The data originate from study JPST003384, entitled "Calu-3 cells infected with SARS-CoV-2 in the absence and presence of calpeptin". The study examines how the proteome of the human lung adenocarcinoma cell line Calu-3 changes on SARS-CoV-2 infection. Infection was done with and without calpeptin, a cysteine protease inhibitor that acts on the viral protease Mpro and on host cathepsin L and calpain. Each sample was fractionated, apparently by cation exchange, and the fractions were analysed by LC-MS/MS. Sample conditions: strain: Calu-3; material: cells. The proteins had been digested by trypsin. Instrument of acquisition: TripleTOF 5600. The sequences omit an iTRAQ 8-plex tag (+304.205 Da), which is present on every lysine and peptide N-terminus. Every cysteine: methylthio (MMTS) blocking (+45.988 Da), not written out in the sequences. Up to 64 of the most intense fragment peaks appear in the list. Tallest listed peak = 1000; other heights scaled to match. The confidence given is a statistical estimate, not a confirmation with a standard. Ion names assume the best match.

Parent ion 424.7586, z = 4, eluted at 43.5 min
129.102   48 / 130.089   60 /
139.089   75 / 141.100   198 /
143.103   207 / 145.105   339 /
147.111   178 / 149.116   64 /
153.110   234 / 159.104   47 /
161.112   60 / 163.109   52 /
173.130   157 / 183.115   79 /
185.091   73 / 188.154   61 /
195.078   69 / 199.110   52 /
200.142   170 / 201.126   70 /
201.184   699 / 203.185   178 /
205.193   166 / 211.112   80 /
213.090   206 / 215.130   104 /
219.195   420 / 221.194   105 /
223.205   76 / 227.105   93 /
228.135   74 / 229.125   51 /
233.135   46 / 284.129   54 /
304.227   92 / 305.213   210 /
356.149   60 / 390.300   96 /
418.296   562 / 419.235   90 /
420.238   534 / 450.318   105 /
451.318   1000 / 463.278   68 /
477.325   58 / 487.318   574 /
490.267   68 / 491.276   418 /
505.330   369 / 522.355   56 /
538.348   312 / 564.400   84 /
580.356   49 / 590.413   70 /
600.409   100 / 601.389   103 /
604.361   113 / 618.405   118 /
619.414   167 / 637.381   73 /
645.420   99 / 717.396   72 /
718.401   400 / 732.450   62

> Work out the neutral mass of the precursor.
1695.005 Da, obtained as 4 × (m/z − 1.00728).

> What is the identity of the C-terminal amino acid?
K = lysine.

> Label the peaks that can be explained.
tag ion: 305.213
b1: 420.238
y1: 451.318
a2: 463.278
b2: 491.276
y2: 564.400
b3: 604.361
y3-NH3: 618.405
b4: 718.401

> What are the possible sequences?
DALNIETAIK 99%

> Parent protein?
Annexin A2 (ANXA2, P07355), residues 38 to 47 (other genes whose proteins hold it: 1).

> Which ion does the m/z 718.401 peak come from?
At m/z 718.401 the ion is b4, which denotes the first 4 residues (DALN), charge 1+.

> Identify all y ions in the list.
y1 and y2.